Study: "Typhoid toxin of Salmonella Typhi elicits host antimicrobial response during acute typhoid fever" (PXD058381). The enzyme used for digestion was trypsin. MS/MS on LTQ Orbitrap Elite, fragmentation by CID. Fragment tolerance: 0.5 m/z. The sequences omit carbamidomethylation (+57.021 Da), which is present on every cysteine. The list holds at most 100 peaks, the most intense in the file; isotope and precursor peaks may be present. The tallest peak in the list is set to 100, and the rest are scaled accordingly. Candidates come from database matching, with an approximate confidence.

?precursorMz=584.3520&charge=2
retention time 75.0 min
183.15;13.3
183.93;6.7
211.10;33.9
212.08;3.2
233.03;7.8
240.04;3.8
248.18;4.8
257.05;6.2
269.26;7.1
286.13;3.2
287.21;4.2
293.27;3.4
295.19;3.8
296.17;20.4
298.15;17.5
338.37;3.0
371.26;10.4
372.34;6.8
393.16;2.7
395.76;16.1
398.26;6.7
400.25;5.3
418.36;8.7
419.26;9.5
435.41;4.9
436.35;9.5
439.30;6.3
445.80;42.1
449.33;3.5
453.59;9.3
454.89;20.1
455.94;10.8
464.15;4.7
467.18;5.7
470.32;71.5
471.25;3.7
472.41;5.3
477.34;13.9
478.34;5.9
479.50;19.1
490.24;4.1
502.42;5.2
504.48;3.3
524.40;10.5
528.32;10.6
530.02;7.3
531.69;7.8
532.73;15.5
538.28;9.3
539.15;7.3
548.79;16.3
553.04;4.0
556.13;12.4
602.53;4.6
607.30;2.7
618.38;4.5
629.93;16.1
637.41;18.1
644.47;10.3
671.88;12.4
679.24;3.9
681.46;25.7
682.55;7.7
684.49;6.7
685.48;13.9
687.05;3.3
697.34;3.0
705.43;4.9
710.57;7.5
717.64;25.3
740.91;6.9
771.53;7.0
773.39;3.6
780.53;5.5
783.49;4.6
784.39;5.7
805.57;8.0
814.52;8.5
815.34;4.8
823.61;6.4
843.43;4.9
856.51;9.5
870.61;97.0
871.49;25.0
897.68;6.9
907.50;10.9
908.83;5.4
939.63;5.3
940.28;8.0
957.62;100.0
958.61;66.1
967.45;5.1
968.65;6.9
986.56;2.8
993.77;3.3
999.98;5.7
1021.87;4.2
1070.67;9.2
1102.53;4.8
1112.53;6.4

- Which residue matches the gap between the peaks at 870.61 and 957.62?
  The gap amounts to 87.01; the matching residue is serine (S) at residue mass 87.03.

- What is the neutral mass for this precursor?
  Applying (m/z − 1.00728) × 2 yields 1166.689 Da.

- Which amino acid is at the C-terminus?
  It is lysine (K).

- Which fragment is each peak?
  183.15 a2+, 211.10 b2+, 248.18 y2+, 298.15 b3+, 418.36 y4+, 470.32 y9-H2O++, 479.50 y9++, 524.40 b5+, 637.41 b6+, 644.47 y6+, 870.61 y8+, 871.49 y8+ isotope, 939.63 y9-H2O+, 957.62 y9+, 958.61 y9+ isotope, 1070.67 y10+

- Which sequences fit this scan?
  PLSPELLGLTK - 99%

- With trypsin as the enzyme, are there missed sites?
  Zero.

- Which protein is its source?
  N-acetylmuramoyl-L-alanine amidase (PGLYRP2, Q96PD5), residues 85 to 95.

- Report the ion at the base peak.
  mz=957.62; ion=y9+; description=the last 9 residues (SPELLGLTK), charge 1+

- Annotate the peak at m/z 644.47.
  The peak at m/z 644.47 is assigned to y6+, which represents the last 6 residues (LLGLTK), charge 1+.